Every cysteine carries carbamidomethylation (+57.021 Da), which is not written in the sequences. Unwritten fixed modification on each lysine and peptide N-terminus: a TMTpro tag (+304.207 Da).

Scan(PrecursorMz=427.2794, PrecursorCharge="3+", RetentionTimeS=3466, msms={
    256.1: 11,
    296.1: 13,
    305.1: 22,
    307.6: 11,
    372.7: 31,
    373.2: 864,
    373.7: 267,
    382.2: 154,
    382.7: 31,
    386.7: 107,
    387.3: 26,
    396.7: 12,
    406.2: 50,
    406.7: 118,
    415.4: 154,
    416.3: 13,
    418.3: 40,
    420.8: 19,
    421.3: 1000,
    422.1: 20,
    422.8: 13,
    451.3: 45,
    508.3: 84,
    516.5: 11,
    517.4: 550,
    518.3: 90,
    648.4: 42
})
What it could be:
- IVPGTGK, 99%
Modified residues: only the fixed ones
Intensity explained: 84%
Bonds covered: 5 of 6
Taxon: Streptomyces formicae
Measured neutral mass: 1278.816 Da
Peaks accounted for:
  305.1 y3^2
  373.2 y5-H2O^2
  382.2 y5^2
  386.7 b5^2
  406.2 b6-H2O^2
  415.4 b6^2
  418.3 b1
  421.3 precursor-H2O^3
  451.3 y1
  508.3 y2
  517.4 b2
  518.3 b2+i
  648.4 y4-H2O

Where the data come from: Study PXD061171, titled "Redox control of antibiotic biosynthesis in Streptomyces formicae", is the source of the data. Source organism: Streptomyces formicae. The sample: material: whole-cell biomass; medium: SFM agar; time: 5 days growth. Digested with trypsin. Acquired on Orbitrap Eclipse with CID. Fragment m/z values are accurate only to about 0.5.